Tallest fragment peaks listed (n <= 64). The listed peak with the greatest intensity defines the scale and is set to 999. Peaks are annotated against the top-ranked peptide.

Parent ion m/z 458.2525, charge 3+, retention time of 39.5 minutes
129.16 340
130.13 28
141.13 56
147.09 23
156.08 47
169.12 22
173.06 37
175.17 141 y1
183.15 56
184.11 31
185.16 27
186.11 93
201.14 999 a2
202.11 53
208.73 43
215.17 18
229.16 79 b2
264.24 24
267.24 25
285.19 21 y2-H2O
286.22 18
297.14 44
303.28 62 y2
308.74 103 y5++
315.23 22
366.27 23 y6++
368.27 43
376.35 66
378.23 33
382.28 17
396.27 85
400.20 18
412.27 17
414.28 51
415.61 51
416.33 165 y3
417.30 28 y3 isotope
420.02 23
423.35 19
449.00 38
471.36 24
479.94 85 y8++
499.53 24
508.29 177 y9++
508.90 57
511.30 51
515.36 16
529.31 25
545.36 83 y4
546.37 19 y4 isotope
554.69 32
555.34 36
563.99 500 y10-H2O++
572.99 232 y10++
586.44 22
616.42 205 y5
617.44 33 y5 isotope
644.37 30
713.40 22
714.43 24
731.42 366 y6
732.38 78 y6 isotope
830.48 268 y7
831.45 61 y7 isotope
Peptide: DIEGKVDAELKR
Assignment confidence: high
Calculated monoisotopic mass: 1371.7358 Da
Precursor error: -0.1 ppm
Matched intensity: 67%
Cleavages seen: 10 of 11
Protein: Trigger factor (tig, A0ABU5LRN5)
Location: 23-34
Order not shown by the fragments: D1-I2

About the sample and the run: Species listed for the study: Rhizobium sp. Leaf68 and Sphingomonas sp. Leaf257. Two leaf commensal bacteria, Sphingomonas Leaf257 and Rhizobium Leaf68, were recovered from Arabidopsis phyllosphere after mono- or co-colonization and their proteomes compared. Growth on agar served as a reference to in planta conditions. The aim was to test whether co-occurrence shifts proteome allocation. Proteolysis was carried out with trypsin. The instrument in this experiment was Orbitrap Fusion; ions were fragmented by HCD. The fragment scans are low resolution (about ±0.5 m/z).